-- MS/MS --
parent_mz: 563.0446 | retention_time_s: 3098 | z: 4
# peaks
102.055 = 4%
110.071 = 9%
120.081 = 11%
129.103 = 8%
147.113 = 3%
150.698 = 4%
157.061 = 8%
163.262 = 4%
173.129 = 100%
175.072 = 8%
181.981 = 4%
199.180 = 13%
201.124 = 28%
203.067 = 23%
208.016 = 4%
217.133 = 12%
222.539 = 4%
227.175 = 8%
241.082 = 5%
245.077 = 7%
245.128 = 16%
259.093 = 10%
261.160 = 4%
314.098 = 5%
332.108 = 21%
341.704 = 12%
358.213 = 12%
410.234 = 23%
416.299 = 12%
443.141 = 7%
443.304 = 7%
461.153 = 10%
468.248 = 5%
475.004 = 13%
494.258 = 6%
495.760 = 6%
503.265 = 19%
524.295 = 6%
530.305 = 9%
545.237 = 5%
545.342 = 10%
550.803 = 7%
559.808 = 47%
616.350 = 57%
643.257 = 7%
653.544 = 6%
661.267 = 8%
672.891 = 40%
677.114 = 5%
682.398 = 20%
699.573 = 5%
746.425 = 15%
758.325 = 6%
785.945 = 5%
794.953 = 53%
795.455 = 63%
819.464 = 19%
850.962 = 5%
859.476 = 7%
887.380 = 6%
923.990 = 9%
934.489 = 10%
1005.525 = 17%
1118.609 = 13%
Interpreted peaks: y1 at 147.113; y3 at 416.299; y4 at 545.342; y5 at 682.398; y5++ at 341.704; y6 at 819.464; y6++ at 410.234; y7 at 934.489; y8 at 1005.525; y8++ at 503.265; y9 at 1118.609; y9++ at 559.808; y10++ at 616.350; y11++ at 672.891; y12++ at 746.425; y13++ at 794.953; y13+++ at 530.305; y14++ at 859.476; y15++ at 923.990; b2 at 201.124; b6 at 661.267; b7 at 758.325; y1-H2O at 129.103; y8-H2O++ at 494.258; y9-H2O++ at 550.803; y13-H2O++ at 785.945; y14-NH3++ at 850.962; b6-H2O at 643.257; b8-H2O at 887.380; a2 at 173.129; internal SD-CO at 175.072; internal LI-CO at 199.180; internal SD at 203.067; internal PF-CO at 217.133; internal LI at 227.175; internal EE-H2O at 241.082; internal DE at 245.077; internal PF at 245.128; internal EE at 259.093; internal FL at 261.160; internal SDE-H2O at 314.098; internal SDE at 332.108; internal PFL at 358.213; internal SDEE at 461.153; immonium E at 102.055; immonium H at 110.071; immonium F at 120.081; y13++ M+1 at 795.455
Top candidate: SLSDEEPFLILADHHEIRK (0.99)
Calculated mass: 2248.1488 Da | Intensity explained: 90% | Bonds covered: 15 of 18 | Protein: Low-density lipoprotein receptor-related protein 1B (LRP1B, Q9NZR2) | Position in protein: 3009-3027 | Order not fixed by the main ion series: S1-L2, S3-D4, I17-R18

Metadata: Sample species: Homo sapiens. Recorded for this sample: run type: fraction series; material: purified dynactin complex from brain; treatment: BS3 crosslinking; dose: 1.5 mM BS3; time: 2 hours crosslinking at 4 °C; extract: strong cation exchange crosslink enrichment; fraction: SCX fractions 22-23. Enzyme: trypsin. The spectra were recorded on Orbitrap Fusion Lumos.